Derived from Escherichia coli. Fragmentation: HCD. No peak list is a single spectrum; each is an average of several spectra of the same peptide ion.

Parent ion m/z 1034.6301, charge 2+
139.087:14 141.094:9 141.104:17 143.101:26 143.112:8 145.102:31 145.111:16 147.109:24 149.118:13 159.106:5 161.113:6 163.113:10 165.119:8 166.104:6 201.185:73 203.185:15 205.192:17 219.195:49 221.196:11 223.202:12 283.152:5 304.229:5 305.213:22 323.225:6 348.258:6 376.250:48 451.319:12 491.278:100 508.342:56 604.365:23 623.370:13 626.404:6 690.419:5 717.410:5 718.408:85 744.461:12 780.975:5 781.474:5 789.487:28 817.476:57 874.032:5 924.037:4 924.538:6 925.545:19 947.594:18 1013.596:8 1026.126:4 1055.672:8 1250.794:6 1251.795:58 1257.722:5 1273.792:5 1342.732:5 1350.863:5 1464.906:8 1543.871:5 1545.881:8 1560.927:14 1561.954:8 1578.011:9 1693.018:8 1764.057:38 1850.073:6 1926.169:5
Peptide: (itraq8)-ADLNVPVK(itraq8)DGK(itraq8)
Assignment confidence: 99%
Runners-up: none in contention
Mods: an iTRAQ 8-plex tag on the N-terminus, an iTRAQ 8-plex tag on K8 and an iTRAQ 8-plex tag on K11
Explained intensity: 53%
Protein match: Phosphoglycerate kinase (pgk, P0A799)
Residues whose order the peaks leave open: P6-V7
Peak assignments: 451.319 y1, 508.342 y2, 623.370 y3, 1055.672 y4, 1251.795 y6, 626.404 y6^2+, 1350.863 y7, 1464.906 y8, 1693.018 y10, 376.250 b1, 491.278 b2, 604.365 b3, 718.408 b4, 817.476 b5, 1013.596 b7, 1560.927 b9, 780.975 b9^2+, 348.258 a1, 690.419 a4, 789.487 a5, 1026.126 precursor-NH3^2+, 744.461 int(PVK(itraq8)D), 305.213 intact tag, 781.474 b9^2+ M+1, 1561.954 b9 M+1